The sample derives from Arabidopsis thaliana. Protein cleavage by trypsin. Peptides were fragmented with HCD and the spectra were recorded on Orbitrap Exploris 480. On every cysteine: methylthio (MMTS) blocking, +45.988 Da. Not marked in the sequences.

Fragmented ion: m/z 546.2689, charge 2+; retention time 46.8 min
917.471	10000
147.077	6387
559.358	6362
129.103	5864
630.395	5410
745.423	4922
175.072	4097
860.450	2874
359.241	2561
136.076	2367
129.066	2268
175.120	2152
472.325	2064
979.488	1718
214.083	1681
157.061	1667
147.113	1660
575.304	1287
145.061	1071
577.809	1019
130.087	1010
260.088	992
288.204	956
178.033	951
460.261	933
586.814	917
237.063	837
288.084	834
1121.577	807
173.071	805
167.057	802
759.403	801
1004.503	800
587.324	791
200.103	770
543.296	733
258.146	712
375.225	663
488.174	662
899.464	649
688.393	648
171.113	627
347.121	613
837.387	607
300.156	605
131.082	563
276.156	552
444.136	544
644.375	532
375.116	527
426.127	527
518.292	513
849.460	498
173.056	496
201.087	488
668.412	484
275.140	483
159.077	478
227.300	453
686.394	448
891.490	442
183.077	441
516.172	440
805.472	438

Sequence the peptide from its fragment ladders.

The precursor sits at m/z 546.2689 with charge 2+, so the neutral mass is 1090.523 Da.

The y series is read from the C-terminus and starts from water plus a proton (19.018):
y1 175.120: +156.102 = R
y2 288.204: +113.084 = L/I
y3 359.241: +71.037 = A
y4 472.325: +113.084 = L/I
y5 559.358: +87.033 = S
y6 630.395: +71.037 = A
y7 745.423: +115.028 = D
y8 860.450: +115.027 = tentatively D
y9 917.471: +57.021 = G
y10 1004.503: +87.032 = S
Whole peptide (MH+) minus the last y ion: 87.03 = S

b ladder as read from the N-terminus, with a proton (1.007) as the base:
b2 175.072: +174.065 = tentatively S + S
b4 347.121: +172.049 = a mass that would fit D + G

That gives SSG(115.027 Da)DASLALR; these steps do not settle the rest. I and L are not distinguished.

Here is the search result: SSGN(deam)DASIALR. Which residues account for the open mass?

115.027 Da is N(deam), whose residues add up to 115.027.
The peptide's calculated mass is 1090.525 Da.

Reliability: near certain, 99%
Fragment assignments: {"y1": 175.120, "y2": 288.204, "y3": 359.241, "y4": 472.325, "y5": 559.358, "y6": 630.395, "y7": 745.423, "y8": 860.450, "y9": 917.471, "y10": 1004.503, "b2": 175.072, "b4": 347.121, "y9-H2O": 899.464, "b2-H2O": 157.061, "b3-H2O": 214.083, "b5-H2O": 444.136, "a2": 147.077, "internal AS-CO": 131.082, "internal SG": 145.061, "internal AS": 159.077, "internal GN(deam)": 173.056, "internal SGN(deam)": 260.088, "internal GN(deam)D": 288.084, "internal SGN(deam)D": 375.116}